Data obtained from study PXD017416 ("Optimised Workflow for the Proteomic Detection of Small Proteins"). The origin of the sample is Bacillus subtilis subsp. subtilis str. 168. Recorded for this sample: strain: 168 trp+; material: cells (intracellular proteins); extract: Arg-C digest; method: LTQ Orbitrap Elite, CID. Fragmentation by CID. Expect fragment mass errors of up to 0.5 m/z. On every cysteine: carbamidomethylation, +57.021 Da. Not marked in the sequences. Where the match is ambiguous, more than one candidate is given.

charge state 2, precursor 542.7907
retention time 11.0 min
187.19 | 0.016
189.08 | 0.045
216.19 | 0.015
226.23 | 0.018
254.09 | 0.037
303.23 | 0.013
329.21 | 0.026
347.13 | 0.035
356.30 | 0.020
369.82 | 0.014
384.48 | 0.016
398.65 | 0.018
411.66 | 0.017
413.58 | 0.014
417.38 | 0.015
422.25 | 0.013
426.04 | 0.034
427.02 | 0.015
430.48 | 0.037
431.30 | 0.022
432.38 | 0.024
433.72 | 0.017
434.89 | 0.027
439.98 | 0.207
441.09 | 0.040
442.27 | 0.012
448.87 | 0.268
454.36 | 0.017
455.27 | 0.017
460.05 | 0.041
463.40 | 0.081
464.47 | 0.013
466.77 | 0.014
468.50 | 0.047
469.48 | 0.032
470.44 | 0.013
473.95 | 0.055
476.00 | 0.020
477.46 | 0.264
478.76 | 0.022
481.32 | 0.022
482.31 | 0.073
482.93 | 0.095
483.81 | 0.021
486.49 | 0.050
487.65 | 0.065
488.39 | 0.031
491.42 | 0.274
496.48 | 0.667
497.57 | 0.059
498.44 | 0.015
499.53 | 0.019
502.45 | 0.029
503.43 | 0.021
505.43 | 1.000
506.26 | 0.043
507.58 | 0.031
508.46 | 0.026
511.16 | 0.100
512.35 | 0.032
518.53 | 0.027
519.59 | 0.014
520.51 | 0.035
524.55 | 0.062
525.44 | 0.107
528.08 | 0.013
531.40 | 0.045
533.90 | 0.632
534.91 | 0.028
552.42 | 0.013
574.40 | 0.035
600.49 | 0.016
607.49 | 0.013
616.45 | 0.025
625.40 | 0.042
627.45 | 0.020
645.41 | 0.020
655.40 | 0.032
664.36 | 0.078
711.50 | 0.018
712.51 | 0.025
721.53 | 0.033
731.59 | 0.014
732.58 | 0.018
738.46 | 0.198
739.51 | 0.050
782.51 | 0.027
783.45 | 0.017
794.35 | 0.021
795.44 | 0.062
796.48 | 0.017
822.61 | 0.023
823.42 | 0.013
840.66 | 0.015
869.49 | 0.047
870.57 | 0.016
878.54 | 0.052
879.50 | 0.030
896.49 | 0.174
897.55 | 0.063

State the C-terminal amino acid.
G (glycine).

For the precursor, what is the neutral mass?
1083.567 Da, obtained as 2 × (m/z − 1.00728).

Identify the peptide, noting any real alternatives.
SKSHANIGTIG
How sure: very high, 99%

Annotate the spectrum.
189.08  y2
329.21  y4-H2O
347.13  y4
448.87  b9++
496.48  b10-H2O++
505.43  b10++
511.16  b5
512.35  b5 M+1
533.90  p-H2O++
574.40  y6
625.40  b6
738.46  b7
739.51  b7 M+1
782.51  y8
783.45  y8 M+1
795.44  b8
796.48  b8 M+1
869.49  y9
870.57  y9 M+1
878.54  b9-H2O
896.49  b9
897.55  b9 M+1

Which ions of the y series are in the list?
y2, y4, y6, y8 and y9.